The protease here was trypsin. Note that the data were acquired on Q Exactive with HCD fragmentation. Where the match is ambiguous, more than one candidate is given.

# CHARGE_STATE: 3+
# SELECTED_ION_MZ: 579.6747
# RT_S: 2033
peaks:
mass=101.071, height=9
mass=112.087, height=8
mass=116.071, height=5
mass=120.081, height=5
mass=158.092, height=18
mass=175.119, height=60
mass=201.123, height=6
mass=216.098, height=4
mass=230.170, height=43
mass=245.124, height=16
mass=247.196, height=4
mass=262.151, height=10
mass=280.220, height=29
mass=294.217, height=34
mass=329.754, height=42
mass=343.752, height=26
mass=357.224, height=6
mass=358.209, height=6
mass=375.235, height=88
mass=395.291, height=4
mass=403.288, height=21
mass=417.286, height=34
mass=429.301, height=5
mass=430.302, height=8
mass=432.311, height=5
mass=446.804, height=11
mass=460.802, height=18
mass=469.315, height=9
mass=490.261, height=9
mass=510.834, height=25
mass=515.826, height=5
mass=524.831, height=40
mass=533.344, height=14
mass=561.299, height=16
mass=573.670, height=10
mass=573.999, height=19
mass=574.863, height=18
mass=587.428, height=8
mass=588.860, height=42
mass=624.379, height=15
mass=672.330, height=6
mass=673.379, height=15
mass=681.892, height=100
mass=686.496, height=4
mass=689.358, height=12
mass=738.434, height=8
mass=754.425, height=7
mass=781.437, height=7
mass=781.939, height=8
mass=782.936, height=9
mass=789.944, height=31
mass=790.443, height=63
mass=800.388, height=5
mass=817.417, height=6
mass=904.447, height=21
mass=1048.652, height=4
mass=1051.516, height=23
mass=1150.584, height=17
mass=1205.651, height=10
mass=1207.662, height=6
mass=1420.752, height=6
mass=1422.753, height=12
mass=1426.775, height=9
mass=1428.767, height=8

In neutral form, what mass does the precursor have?
The calculation (m/z − 1.00728) × 3 returns 1736.002 Da.

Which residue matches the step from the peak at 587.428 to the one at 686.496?
A residue mass of 99.068, that of valine (V), matches the observed gap of 99.068.

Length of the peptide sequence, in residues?
11 residues long.

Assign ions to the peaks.
y1 +R 175.12 | y2 +S 262.15 | y3 +L 375.24 | y4 +D 490.26 | y5 +A 561.30 | y6 +Q 689.36 | y7 +Q 817.42 | y8 +S 904.45 | y9 +F 1051.52 | y10 +V 1150.58 | b1 +[TMT6plex]-K[TMT6plex] 587.43 | b1(2+) 294.22 | b2 +V 686.50 | b2(2+) 343.75 | b3(2+) +F 417.29 | b4(2+) +S 460.80 | b5 +Q 1048.65 | b5(2+) 524.83 | b6(2+) +Q 588.86 | b7(2+) +A 624.38 | b8(2+) +D 681.89 | b9(2+) +L 738.43 | y1-17 158.09 | y2-17 245.12 | y3-18 357.22 | y3-17 358.21 | y6-17 672.33 | y7-17 800.39 | b5-18(2+) 515.83 | b8-17(2+) 673.38 | precursor-18(3+) 573.67 | precursor-17(3+) 574.00 | internal-LS 201.12 | internal-SQ 216.10 | imm(Q) 101.07 | imm(R-17) 112.09 | imm(F) 120.08 | cleaved tag 230.17

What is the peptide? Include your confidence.
- [TMT6plex]-K[TMT6plex]VFSQQADLSR, firm, 99%

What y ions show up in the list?
y1, y2, y3, y4, y5, y6, y7, y8, y9 and y10.

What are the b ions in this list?
b1, b2, b3, b4, b5, b6, b7, b8 and b9.

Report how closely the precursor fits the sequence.
m/z (calc) = 579.6735; error = +2.1 ppm.